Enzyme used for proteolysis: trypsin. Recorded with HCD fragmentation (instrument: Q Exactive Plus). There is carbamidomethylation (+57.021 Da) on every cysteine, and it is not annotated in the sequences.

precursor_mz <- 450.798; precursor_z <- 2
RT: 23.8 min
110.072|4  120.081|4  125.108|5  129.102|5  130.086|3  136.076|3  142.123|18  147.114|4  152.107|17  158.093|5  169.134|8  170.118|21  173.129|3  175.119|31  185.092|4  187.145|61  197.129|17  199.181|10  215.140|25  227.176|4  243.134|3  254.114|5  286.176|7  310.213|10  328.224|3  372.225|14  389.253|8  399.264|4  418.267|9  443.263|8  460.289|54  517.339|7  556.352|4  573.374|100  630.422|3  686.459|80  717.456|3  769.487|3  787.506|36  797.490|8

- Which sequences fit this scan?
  {"LTILAK[+86.0368]R": "high, 90%"}

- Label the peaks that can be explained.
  {"158.093": "y1-NH3", "175.119": "y1", "187.145": "a2", "197.129": "b2-H2O", "199.181": "internal-IL-CO", "215.140": "b2", "227.176": "internal-IL", "286.176": "internal-AK[+86.0368]", "310.213": "b3-H2O", "328.224": "b3", "372.225": "y2-NH3", "389.253": "y2", "399.264": "internal-LAK[+86.0368]", "443.263": "y3-NH3", "460.289": "y3", "556.352": "y4-NH3", "573.374": "y4", "686.459": "y5", "787.506": "y6"}

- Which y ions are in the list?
  y1, y2, y3, y4, y5 and y6.

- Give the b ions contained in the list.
  b2 and b3.

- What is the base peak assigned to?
  The ion observed at m/z 573.374 is y4. It represents the last 4 residues (LAKR), charge 1+.